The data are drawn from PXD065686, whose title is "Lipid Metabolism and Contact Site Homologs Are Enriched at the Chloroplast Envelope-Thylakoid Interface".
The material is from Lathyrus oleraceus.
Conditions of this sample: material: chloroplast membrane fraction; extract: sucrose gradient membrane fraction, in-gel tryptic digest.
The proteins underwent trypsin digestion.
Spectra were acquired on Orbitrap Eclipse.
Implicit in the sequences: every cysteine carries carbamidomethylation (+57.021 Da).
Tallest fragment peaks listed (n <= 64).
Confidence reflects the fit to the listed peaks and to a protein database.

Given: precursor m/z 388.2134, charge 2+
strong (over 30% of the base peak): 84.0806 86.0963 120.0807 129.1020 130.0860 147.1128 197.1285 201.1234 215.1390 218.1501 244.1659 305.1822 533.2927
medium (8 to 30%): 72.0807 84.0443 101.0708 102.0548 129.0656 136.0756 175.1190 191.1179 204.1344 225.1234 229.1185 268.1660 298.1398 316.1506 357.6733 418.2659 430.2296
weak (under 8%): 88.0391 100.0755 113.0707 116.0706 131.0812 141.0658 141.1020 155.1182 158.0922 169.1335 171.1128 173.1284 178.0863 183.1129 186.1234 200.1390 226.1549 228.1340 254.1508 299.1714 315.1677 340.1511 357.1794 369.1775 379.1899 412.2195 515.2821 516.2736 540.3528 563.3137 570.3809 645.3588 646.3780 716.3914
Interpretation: ELDLSAK
ID confidence: 99%
Monoisotopic mass: 774.4123 Da | Share of listed intensity explained: 60% | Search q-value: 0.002 | Source protein: Tetratricopeptide repeat domain-containing protein pyg7 (KIW84_065046, A0A9D5A6Y0) | Protein positions: 170-176 | Order not shown by the fragments: none
Annotated peaks: E-H2O immonium = 84.0443, K-NH3 immonium = 84.0806, L/I immonium = 86.0963, D immonium = 88.0391, a1 = 102.0548, y1-H2O = 129.1020, y1-NH3 = 130.0860, y1 = 147.1128, y2-H2O = 200.1390, y2-NH3 = 201.1234, a2 = 215.1390, y2 = 218.1501, b2-H2O = 225.1234, internal-LD = 229.1185, internal-DLS-H2O = 298.1398, y3 = 305.1822, internal-DLS = 316.1506, b3-H2O = 340.1511, y4 = 418.2659, y5-H2O = 515.2821, y5 = 533.2927, y6 = 646.3780